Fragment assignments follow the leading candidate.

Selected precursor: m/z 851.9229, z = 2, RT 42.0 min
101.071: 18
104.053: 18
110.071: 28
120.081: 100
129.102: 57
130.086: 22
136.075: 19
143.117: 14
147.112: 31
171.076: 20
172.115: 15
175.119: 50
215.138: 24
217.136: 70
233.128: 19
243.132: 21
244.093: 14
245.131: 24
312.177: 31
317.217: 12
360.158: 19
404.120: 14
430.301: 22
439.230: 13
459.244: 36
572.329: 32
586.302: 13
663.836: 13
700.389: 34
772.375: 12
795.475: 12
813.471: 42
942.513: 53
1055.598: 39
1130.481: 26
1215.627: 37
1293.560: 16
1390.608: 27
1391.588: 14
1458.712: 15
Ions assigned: {"immonium Q": 101.071, "immonium M": 104.053, "immonium H": 110.071, "immonium F": 120.081, "y1": 175.119, "int(LE-CO)": 215.138, "a2": 217.136, "int(LE)": 243.132, "int(DQ)": 244.093, "b2": 245.131, "y2": 312.177, "b3": 360.158, "int(DQC[Carbamidomethyl])": 404.120, "y3": 459.244, "y4": 572.329, "y10-NH3++": 663.836, "y5": 700.389, "y6": 813.471, "y7": 942.513, "y8": 1055.598, "y9": 1215.627, "y11": 1458.712}
Ranked matches:
- MLDQC[Carbamidomethyl]LELQLFHR 0.99
Elemental formula: C74H119N21O21S2
Error: -1.1 ppm
Bonds covered: 11 of 12
Protein: Spectrin alpha chain, non-erythrocytic 1 (SPTAN1, Q13813)
Location: 1440-1452
Organism: Homo sapiens
Measured neutral mass: 1701.831 Da
Stretches of unproven order: M1-L2

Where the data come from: Source species: Homo sapiens. Fragmentation method: HCD.